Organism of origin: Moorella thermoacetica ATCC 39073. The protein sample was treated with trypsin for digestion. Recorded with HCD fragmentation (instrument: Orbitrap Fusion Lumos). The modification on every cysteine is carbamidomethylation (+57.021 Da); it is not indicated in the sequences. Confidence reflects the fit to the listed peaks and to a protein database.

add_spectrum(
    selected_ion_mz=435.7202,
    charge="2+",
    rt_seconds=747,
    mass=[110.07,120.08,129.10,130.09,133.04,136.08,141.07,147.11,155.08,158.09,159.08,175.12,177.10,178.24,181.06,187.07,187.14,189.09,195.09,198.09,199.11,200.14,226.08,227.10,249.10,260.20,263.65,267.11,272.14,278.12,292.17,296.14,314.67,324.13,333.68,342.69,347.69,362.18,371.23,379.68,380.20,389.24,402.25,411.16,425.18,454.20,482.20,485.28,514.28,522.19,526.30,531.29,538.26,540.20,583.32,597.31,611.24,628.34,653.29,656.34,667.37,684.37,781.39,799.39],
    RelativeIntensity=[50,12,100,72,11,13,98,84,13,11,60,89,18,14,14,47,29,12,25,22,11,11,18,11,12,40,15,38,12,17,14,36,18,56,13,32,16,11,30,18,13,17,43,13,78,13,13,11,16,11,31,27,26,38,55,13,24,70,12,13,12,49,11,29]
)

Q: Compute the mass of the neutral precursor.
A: It is 869.426 Da, since (m/z − 1.00728) × 2 gives that value.

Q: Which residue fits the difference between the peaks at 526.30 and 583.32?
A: Gap 57.02: glycine (G), residue mass 57.02.

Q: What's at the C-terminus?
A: K (lysine).

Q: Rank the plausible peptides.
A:
1. ADTGHEIK: 99%

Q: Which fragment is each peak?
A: 110.07 is imm H, 129.10 is y1-H2O, 130.09 is y1-NH3, 147.11 is y1, 159.08 is a2, 187.07 is b2, 260.20 is y2, 263.65 is y4²⁺, 292.17 is y5²⁺, 296.14 is int TGH, 324.13 is int GHE, 333.68 is y6-H2O²⁺, 342.69 is y6²⁺, 362.18 is int HEI-H2O, 371.23 is y3-H2O, 380.20 is int HEI, 389.24 is y3, 411.16 is int DTGH, 425.18 is int TGHE, 454.20 is a5, 482.20 is b5, 526.30 is y4, 583.32 is y5, 684.37 is y6, 781.39 is y7-H2O, 799.39 is y7